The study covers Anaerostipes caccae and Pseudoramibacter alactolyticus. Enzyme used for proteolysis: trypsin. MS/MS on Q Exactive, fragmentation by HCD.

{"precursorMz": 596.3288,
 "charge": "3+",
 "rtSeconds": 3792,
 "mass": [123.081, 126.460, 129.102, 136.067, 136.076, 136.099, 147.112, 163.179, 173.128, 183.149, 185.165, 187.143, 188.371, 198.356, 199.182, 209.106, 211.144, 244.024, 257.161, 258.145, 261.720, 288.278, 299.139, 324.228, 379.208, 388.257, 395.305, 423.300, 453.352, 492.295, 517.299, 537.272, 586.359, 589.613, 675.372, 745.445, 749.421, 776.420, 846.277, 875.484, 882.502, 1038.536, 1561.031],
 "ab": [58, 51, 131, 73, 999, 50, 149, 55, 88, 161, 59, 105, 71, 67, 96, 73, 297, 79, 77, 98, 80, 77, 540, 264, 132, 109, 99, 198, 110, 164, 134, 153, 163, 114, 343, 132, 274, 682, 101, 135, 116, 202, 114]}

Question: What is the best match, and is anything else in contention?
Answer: YYPLLVYVTSAELQK, probability 99%

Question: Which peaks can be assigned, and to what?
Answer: 136.08 -> immonium Y; 776.42 -> y7; 299.14 -> a2; 675.37 -> y6; 211.14 -> int. PL; 749.42 -> b6; 324.23 -> int. PLL; 1038.54 -> y9; 423.30 -> int. PLLV; 586.36 -> int. PLLVY; 183.15 -> int. PL-CO; 537.27 -> b4; 147.11 -> y1; 875.48 -> y8; 517.30 -> y4; 129.10 -> y1-H2O; 388.26 -> y3; 258.15 -> y2-NH3; 257.16 -> y2-H2O